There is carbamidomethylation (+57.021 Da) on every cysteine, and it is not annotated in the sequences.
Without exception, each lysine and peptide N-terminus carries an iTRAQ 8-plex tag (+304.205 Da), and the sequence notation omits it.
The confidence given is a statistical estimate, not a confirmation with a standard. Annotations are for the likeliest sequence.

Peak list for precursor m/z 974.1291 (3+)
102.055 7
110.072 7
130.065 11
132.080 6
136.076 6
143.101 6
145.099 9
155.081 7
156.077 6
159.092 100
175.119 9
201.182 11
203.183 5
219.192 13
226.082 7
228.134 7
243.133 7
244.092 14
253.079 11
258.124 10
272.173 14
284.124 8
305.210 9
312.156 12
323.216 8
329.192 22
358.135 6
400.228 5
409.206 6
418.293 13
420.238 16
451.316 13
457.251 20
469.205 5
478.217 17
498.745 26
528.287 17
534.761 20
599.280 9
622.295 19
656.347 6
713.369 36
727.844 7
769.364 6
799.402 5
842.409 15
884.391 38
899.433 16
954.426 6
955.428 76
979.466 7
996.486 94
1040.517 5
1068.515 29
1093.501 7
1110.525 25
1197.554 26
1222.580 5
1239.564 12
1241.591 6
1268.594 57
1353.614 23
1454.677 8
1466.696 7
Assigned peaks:
y1 175.119
y2 272.173
y3 329.192
y4 400.228
y5 457.251
y6 528.287
y7 656.347
y8 713.369
y9 842.409
y10 899.433
y11 996.486
y11++ 498.745
y12 1110.525
y13 1239.564
y14 1353.614
y15 1466.696
b1 420.238
b3 622.295
b4 769.364
b5 884.391
b6 955.428
b7 1068.515
b8 1197.554
b9 1268.594
b10 1454.677
y11-NH3 979.466
y12-NH3 1093.501
a7 1040.517
PG internal 155.081
NE-H2O internal 226.082
LN internal 228.134
IE internal 243.133
NE internal 244.092
AW internal 258.124
PGE internal 284.124
NEN internal 358.135
PGEGQ internal 469.205
imm E 102.055
imm W 159.092
whole tag 305.210
Proposed peptides:
1. DSDFDAIEAWLNENPGEGQAGAGPR, probability 99%
Mods: only the fixed ones
Molecular formula: C118[13C]7H186N35[15N]O45
Calculated mass: 2919.3578 Da
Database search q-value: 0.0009
Source protein: VHS domain-containing protein (C7M84_018709, A0A3R7P7X8)
Position in protein: 732-756
Taxon: Penaeus vannamei
Residues whose order the peaks leave open: S2-D3

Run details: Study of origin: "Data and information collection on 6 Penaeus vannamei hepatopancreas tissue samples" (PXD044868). The sample was sourced from Penaeus vannamei. Sample conditions: material: hepatopancreas; treatment: white spot syndrome virus infection; time: 12 h post infection. Protein digestion was performed with trypsin. Which instrument? Q Exactive HF.